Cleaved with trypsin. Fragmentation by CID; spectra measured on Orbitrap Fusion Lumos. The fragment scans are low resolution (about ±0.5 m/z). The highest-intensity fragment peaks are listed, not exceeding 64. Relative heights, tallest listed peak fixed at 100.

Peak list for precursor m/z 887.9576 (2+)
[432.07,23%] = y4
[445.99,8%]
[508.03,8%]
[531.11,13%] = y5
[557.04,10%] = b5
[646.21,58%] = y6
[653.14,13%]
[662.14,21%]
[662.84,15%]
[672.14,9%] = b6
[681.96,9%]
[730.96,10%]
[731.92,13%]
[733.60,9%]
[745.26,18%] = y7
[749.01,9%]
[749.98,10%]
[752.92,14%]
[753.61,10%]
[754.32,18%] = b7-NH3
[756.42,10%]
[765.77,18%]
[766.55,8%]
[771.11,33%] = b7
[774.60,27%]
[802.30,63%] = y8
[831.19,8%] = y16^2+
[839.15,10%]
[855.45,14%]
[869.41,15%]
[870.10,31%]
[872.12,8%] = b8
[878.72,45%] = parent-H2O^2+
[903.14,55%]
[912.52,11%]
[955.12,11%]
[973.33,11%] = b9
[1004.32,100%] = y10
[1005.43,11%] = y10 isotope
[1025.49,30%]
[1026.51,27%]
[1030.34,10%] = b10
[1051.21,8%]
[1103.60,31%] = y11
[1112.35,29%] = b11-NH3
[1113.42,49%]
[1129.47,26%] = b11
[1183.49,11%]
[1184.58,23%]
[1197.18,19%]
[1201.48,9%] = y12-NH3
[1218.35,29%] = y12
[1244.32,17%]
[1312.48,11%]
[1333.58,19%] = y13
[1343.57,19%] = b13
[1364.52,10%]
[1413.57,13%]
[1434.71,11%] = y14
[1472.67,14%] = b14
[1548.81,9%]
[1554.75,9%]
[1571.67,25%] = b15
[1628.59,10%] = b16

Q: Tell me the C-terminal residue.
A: Lysine [K].

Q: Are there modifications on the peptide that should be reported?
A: Modifications to report: none.

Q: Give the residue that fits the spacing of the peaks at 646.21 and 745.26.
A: The match is valine (V): gap 99.05, residue mass 99.07.

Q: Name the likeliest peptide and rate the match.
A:
1) LINTDDVTTGVDVEVGK (prob. 0.99)

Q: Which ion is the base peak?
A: m/z 1004.32 is assigned as y10, that is, the last 10 residues (TTGVDVEVGK), charge 1+.